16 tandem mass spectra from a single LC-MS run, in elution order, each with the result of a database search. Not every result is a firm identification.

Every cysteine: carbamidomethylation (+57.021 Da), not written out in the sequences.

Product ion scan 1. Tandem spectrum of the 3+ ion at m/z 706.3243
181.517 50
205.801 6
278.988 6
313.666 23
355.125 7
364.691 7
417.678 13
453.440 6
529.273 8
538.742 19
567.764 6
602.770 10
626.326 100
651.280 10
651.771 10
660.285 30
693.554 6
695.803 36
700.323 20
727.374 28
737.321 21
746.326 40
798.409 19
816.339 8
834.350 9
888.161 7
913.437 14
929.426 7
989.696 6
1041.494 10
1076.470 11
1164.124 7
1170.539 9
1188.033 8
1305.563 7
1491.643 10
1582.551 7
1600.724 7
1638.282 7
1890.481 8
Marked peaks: y_4 (529.273) | y_5 +P (626.326) | y_5^2 (313.666) | y_6 +T (727.374) | y_7 +A (798.409) | y_8 +D (913.437) | y_9 +Q (1041.494) | y_10 +E (1170.539) | b_9 (834.350) | b_9^2 (417.678) | b_11 +IE (1076.470) | b_11^2 (538.742) | b_12^2 +Q (602.770) | b_13^2 +D (660.285) | b_14^2 +A (695.803) | b_15 +T (1491.643) | b_15^2 (746.326) | b_9-H2O (816.339) | b_10-H2O (929.426) | b_13-H2O^2 (651.280) | b_13-NH3^2 (651.771) | b_15-H2O^2 (737.321) | parent-H2O^3 (700.323)
Possible sequences:
- ASHDHAAGSIEQDATPPQER 90%
Theoretical neutral mass: 2115.9570 Da

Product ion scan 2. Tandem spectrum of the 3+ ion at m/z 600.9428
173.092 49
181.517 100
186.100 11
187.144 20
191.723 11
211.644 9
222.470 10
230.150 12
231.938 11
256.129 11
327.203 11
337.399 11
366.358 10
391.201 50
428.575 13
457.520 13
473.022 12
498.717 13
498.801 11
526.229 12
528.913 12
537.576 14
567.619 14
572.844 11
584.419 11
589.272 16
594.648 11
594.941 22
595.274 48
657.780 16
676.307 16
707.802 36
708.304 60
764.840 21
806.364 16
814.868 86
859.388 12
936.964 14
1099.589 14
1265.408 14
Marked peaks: y_3 +PM[Oxidation]K (391.201) | y_12^2 (707.802) | y_14^2 +TI (814.868) | b_2 +TA (173.092) | y_2-CH4SO (230.150) | y_3-CH4SO (327.203) | y_14-NH3^2 (806.364) | b_3-H2O (256.129) | parent-H2O^3 (594.941) | parent-NH3^3 (595.274) | y_12^2+i (708.304)
Possible sequences:
- TATITKEGCDDAFPM[Oxidation]K 60%
- another sequence or form 40%

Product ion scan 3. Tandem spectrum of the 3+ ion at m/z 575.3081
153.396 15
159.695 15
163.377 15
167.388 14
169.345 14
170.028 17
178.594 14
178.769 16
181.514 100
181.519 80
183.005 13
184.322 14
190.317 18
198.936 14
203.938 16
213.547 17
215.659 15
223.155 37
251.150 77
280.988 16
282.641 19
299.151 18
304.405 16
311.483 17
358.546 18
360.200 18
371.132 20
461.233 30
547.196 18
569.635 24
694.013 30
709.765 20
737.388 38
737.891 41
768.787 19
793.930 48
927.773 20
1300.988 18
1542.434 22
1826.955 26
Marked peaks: y_12^2 (737.388) | y_13^2 +L (793.930) | b_2 +HL (251.150) | b_7^2 (461.233) | a_2 (223.155) | parent-NH3^3 (569.635) | y_12^2+i (737.891)
Possible sequences:
- HLLYEHQNNITTLK 60%
- another sequence or form 40%

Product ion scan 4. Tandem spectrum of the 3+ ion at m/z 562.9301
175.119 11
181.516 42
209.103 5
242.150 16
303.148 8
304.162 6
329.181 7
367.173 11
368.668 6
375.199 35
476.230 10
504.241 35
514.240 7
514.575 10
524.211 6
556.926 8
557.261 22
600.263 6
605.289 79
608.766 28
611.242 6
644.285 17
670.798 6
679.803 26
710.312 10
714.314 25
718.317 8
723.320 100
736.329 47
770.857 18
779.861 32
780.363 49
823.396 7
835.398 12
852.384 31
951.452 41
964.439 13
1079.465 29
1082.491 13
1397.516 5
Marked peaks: y_1 +R (175.119) | y_2 +E (304.162) | y_3 +A (375.199) | y_4 +E (504.241) | y_5 +T (605.289) | y_5^2 (303.148) | y_6 +M (736.329) | y_6^2 (368.668) | y_7 +V (835.398) | y_8 +E (964.439) | y_9 +D (1079.465) | y_10^2 +H (608.766) | y_11^2 +A (644.285) | y_12^2 +A (679.803) | y_13^2 +S (723.320) | y_14^2 +L (779.861) | b_3 +GAL (242.150) | b_4 +S (329.181) | b_9 (852.384) | b_10 +V (951.452) | b_10^2 (476.230) | b_11 +M (1082.491) | y_6-H2O (718.317) | y_12-H2O^2 (670.798) | y_13-H2O^2 (714.314) | y_14-H2O^2 (770.857) | parent-H2O^3 (556.926) | int AH (209.103) | int SAAH (367.173) | y_14^2+i (780.363)
Possible sequences:
- GALSAAHDEVMTEAER 99%
Theoretical neutral mass: 1685.7679 Da

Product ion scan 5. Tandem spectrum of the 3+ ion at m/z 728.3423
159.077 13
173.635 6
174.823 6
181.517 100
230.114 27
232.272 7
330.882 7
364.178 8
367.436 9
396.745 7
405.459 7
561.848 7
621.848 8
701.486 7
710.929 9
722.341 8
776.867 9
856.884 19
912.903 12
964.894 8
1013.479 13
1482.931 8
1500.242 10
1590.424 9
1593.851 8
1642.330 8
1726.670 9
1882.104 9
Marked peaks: y_12^2 (776.867) | y_13^2 +C (856.884) | b_2 +SA (159.077) | b_3 +A (230.114) | parent-H2O^3 (722.341)
Possible sequences:
- SAALQCPEHVFCEQHITR 60%
- another sequence or form 40%

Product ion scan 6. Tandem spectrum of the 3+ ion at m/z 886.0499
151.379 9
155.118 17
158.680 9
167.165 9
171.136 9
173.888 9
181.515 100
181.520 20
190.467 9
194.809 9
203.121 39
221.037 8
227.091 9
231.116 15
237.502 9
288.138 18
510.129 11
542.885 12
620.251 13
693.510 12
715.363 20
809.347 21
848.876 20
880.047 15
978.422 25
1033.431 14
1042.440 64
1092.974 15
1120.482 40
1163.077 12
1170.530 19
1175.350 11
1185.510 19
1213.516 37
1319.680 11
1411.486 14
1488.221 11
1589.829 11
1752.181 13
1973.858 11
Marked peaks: y_7 (715.363) | y_11 (1170.530) | y_15^2 (848.876) | y_18^2 +EEE (1042.440) | y_20^2 +GV (1120.482) | y_22^2 +GE (1213.516) | y_22^3 (809.347) | b_2 +VM (231.116) | b_3 +G (288.138) | y_18-H2O^2 (1033.431) | a_2 (203.121) | parent-H2O^3 (880.047)
Possible sequences:
- VMGEGVEEEPEYHPDQDPEEAAAK 90%
Theoretical neutral mass: 2655.1283 Da

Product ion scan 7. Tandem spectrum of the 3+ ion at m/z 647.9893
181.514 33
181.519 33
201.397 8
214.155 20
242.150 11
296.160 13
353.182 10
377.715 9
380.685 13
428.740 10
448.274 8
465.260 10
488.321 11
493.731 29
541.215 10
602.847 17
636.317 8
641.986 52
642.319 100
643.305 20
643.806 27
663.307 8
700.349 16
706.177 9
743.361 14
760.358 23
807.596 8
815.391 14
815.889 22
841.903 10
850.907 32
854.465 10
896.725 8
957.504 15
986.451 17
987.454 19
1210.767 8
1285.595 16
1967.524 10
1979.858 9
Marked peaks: y_4 (488.321) | y_6^2 +HE (377.715) | y_11 (1285.595) | y_11^2 (643.305) | y_13^2 +SL (743.361) | y_15^2 +GS (815.391) | y_16^2 +A (850.907) | b_2 +QL (242.150) | b_13^2 (663.307) | y_16-H2O^2 (841.903) | b_3-NH3 (296.160) | b_4-NH3 (353.182) | a_2 (214.155) | parent-H2O^3 (641.986) | parent-NH3^3 (642.319) | y_11^2+i (643.806) | y_15^2+i (815.889)
Possible sequences:
- QLAGSSLGEEDTHEIISR 90%
Theoretical neutral mass: 1940.9439 Da

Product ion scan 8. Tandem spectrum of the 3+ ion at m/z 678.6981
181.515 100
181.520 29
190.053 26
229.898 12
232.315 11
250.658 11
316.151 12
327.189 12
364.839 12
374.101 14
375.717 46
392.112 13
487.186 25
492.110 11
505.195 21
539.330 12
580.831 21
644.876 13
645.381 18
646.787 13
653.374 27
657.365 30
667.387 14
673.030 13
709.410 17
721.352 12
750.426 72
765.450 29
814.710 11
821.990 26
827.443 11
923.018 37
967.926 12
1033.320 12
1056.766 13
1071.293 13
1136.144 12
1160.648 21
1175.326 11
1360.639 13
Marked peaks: y_6 (653.374) | y_6^2 (327.189) | y_7 +P (750.426) | y_7^2 (375.717) | y_11 (1160.648) | y_11^2 (580.831) | y_12^2 +K (644.876) | y_14^2 +LQ (765.450) | y_15^2 +L (821.990) | y_17^2 +DS (923.018) | b_1 +[Acetyl]-M[Oxidation] (190.053) | b_3 +DS (392.112) | b_4 +L (505.195) | b_3-H2O (374.101) | b_4-H2O (487.186) | parent-CH4SO^3 (657.365) | int DSL (316.151) | y_12^2+i (645.381)
Possible sequences:
- [Acetyl]-M[Oxidation]DSLLQKPGQKPPPVQGR 90%
Theoretical neutral mass: 2033.0728 Da

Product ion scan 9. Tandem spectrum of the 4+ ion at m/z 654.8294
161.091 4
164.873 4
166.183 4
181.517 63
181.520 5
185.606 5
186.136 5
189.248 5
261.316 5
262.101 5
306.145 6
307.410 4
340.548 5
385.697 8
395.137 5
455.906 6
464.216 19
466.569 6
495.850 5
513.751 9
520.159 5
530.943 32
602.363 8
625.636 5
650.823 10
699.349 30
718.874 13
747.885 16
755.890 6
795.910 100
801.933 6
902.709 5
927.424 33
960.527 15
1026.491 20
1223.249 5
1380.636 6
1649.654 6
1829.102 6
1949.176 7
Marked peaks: y_6 (602.363) | y_9 +PNF (960.527) | y_14^2 (718.874) | y_16^2 +PG (795.910) | y_16^3 (530.943) | b_8 (927.424) | b_8^2 (464.216) | b_9 +V (1026.491) | b_9^2 (513.751)
Possible sequences:
- TPKPNEMEVPGPGAHNPNFGALSVR 60%
- another sequence or form 40%

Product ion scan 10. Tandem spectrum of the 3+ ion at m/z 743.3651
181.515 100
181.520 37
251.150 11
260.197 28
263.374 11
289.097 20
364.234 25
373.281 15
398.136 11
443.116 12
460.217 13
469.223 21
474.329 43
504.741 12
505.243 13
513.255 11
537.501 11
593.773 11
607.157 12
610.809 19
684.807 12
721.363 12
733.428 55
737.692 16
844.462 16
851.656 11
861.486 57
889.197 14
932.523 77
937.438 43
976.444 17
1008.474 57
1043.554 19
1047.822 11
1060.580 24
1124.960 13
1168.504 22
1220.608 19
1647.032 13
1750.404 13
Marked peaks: y_2 +LK (260.197) | y_3 +L (373.281) | y_4 +T (474.329) | y_6 +CV (733.428) | y_7 +Q (861.486) | y_8 +A (932.523) | y_9 +Q (1060.580) | y_10 +C (1220.608) | y_10^2 (610.809) | b_2 +LH (251.150) | b_3 +L (364.234) | b_7 (721.363) | b_9 +TD (937.438) | b_9^2 (469.223) | b_10 +A (1008.474) | b_10^2 (504.741) | b_11 +C (1168.504) | y_7-NH3 (844.462) | y_9-NH3 (1043.554) | b_9-H2O^2 (460.217) | b_18-NH3^2 (976.444) | parent-NH3^3 (737.692) | int CQ (289.097) | b_10^2+i (505.243)
Possible sequences:
- LHLANGDTDACQAQCVTLLK 99%
Theoretical neutral mass: 2227.0725 Da

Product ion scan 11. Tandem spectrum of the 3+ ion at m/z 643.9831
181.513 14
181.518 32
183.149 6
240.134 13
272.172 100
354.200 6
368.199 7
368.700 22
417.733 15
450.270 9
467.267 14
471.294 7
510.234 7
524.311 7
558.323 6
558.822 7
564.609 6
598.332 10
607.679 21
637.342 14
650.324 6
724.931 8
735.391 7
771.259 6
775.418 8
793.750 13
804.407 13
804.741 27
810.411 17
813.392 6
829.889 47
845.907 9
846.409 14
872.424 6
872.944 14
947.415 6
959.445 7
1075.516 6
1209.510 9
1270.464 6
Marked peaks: y_2 +PR (272.172) | y_8 (959.445) | y_14^2 (845.907) | b_2 +[Gln->pyro-Glu]-QK (240.134) | b_4 +PI (450.270) | b_14^2 (829.889) | y_14^2+i (846.409)
Possible sequences:
- [Gln->pyro-Glu]-QKPIFDMKDESQIDPR 90%
Theoretical neutral mass: 1928.9302 Da

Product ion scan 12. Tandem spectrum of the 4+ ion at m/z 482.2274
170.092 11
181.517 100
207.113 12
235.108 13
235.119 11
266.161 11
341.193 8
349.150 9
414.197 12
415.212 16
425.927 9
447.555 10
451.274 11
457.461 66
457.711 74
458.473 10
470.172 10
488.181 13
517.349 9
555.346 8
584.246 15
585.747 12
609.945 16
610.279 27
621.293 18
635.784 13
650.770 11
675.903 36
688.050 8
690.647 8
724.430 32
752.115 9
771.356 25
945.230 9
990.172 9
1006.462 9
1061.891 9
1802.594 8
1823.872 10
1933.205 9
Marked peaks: y_3 +MHK (415.212) | y_8 (1006.462) | y_10^3 +PH (414.197) | y_13^2 +SDV (771.356) | y_16^4 +PGM (457.461) | y_2-H2O (266.161) | y_16^4+i (457.711)
Possible sequences:
- VPGMSDVPHAYDELMHK 90%
Theoretical neutral mass: 1924.8812 Da

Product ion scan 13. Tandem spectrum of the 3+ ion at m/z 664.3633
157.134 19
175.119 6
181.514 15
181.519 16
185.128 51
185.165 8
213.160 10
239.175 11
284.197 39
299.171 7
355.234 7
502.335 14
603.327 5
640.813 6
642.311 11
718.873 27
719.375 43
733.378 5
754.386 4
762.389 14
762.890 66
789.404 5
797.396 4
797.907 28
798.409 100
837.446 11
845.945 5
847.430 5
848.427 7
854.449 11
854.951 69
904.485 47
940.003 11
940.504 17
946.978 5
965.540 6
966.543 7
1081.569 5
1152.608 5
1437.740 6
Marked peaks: y_1 +R (175.119) | y_4 +LTI (502.335) | y_7 +GYD (837.446) | y_8 +K (965.540) | y_13^2 (718.873) | y_14^2 +S (762.389) | y_15^2 +A (797.907) | y_16^2 +L (854.449) | b_2 +LA (185.128) | b_3 +V (284.197) | a_2 (157.134) | int AVLA (355.234) | y_13^2+i (719.375) | y_8+i (966.543)
Possible sequences:
- LAVLASPSTADKGYDLTIR 99%
Theoretical neutral mass: 1990.0735 Da

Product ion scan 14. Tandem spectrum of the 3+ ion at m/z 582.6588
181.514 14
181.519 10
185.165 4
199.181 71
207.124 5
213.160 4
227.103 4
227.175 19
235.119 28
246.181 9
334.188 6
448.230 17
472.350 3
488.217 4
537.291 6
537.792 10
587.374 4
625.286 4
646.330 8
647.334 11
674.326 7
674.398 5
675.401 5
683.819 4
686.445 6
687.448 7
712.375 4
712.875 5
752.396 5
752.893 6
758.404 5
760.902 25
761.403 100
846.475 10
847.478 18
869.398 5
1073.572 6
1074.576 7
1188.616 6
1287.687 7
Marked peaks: y_2 +VK (246.181) | y_4 +LI (472.350) | y_5 +D (587.374) | y_6 +V (686.445) | y_7 +C (846.475) | b_2 +LI (227.175) | b_6 (674.398) | a_2 (199.181) | int PHV (334.188) | int PHVN (448.230) | int CVDL (488.217) | int PHVNPE (674.326)
Possible sequences:
- LIPHVNPECVDLIVK 99%
Theoretical neutral mass: 1744.9546 Da

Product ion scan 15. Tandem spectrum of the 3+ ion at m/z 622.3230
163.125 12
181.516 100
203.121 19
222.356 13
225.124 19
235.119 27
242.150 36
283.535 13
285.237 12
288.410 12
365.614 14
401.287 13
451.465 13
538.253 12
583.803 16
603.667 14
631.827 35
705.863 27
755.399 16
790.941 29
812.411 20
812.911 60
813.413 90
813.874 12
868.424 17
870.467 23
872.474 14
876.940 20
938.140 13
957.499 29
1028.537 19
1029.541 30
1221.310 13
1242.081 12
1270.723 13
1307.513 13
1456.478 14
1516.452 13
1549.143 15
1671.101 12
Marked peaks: y_3 +LLR (401.287) | y_8 (870.467) | y_9 +S (957.499) | y_10 +A (1028.537) | y_12^2 +PH (631.827) | y_15^2 +DVF (812.411) | b_2 +LQ (242.150) | y_7-H2O (755.399) | b_2-NH3 (225.124)
Possible sequences:
- LQDVFPHASPDAADLLR 90%
Theoretical neutral mass: 1863.9479 Da

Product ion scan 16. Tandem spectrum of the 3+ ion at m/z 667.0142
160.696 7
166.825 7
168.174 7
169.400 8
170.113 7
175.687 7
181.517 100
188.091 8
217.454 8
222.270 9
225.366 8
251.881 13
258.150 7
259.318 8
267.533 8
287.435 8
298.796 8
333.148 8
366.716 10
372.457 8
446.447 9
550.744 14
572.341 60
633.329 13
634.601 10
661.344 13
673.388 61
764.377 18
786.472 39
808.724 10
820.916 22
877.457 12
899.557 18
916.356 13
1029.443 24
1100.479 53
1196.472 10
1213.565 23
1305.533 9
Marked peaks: y_6 (572.341) | y_7 +T (673.388) | y_8 +L (786.472) | y_9 +I (899.557) | b_8 (916.356) | b_9 +I (1029.443) | b_10 +A (1100.479) | b_10^2 (550.744) | b_11 +I (1213.565) | parent-NH3^3 (661.344)
Possible sequences:
- DGWFHTGDIAILTPSGAIK 90%
Theoretical neutral mass: 1998.0211 Da

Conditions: The sample was prepared from Chlamydomonas reinhardtii. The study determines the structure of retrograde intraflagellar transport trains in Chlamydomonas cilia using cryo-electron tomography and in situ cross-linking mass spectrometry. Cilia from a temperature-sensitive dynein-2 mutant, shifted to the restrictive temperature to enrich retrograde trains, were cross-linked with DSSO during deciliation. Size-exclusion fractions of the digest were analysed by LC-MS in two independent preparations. Cleaved with trypsin. MS/MS acquired on Orbitrap Eclipse.